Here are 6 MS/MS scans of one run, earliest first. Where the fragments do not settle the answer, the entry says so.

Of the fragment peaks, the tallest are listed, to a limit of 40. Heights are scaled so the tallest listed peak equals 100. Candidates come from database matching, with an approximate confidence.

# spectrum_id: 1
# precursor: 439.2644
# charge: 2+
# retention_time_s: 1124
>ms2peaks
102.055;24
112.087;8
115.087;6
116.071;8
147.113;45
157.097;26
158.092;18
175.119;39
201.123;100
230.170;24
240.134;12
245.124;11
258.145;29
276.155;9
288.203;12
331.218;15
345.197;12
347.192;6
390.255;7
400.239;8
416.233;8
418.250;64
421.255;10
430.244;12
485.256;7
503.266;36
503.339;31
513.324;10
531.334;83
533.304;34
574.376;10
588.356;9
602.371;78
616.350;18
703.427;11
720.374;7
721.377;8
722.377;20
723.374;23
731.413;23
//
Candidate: unidentified

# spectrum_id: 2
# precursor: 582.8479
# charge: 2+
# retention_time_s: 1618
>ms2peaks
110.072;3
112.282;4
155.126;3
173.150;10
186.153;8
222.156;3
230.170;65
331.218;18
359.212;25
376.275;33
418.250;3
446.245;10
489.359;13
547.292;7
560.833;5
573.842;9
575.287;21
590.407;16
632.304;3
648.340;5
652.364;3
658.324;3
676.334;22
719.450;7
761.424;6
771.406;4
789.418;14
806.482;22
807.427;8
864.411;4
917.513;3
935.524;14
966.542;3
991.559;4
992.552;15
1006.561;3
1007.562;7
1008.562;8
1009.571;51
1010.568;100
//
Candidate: none found

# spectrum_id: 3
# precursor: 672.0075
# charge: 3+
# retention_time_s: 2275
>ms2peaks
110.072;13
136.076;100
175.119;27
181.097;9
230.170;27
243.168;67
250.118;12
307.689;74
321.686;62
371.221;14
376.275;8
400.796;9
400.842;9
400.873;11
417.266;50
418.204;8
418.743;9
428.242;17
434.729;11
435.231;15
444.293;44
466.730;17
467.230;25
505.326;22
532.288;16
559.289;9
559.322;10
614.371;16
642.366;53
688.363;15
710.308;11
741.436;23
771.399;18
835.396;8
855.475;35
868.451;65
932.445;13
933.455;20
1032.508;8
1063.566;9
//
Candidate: (tmt)-RDYSIAAGLQYEGGER, 0.30
Ions assigned: 175.119 y1; 181.097 y3++; 418.204 y4; 710.308 y6; 1063.566 b8; 532.288 b8++; 467.230 y8-H2O++; 136.076 imm. Y; 230.170 cleaved tag

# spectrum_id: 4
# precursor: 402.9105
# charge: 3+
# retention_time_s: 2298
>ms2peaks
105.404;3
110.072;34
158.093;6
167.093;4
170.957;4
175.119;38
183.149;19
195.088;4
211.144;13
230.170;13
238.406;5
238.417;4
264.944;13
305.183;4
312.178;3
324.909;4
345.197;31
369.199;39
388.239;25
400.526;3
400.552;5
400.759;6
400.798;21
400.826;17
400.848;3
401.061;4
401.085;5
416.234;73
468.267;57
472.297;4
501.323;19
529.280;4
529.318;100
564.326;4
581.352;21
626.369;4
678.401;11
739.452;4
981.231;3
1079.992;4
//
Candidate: (tmt)-GIPELVGHR, 0.75; alternatively (tmt)-GIEPLVGHR, 0.10
These differ by one swap of neighbours.
Ions assigned, taking the likeliest candidate: 175.119 y1; 312.178 y2; 369.199 y3; 468.267 y4; 581.352 y5; 626.369 b4; 739.452 b5; 158.093 y1-NH3; 564.326 y5-NH3; 110.072 imm. H; 230.170 cleaved tag

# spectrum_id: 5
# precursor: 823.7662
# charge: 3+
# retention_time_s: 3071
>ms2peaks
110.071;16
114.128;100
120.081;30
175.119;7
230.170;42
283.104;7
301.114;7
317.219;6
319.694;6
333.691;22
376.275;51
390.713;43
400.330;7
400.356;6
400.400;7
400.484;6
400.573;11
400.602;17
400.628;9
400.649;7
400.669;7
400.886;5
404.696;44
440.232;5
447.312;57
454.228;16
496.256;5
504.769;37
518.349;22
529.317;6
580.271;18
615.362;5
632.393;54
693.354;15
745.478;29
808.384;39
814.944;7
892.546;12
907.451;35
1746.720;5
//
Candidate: no confident match

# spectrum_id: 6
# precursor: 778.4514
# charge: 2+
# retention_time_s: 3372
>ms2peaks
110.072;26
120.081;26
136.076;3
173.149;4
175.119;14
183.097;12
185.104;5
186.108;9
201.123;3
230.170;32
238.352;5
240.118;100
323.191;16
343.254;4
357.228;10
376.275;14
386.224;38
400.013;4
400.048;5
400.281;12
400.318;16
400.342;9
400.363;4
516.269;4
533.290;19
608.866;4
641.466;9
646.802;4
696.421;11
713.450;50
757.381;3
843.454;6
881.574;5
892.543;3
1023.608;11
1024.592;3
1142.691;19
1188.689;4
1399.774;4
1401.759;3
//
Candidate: not identified

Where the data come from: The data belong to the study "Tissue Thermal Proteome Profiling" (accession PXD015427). The analysed material came from Rattus norvegicus. Proteolytic enzyme: trypsin. Spectra were acquired by HCD fragmentation; the instrument was Q Exactive.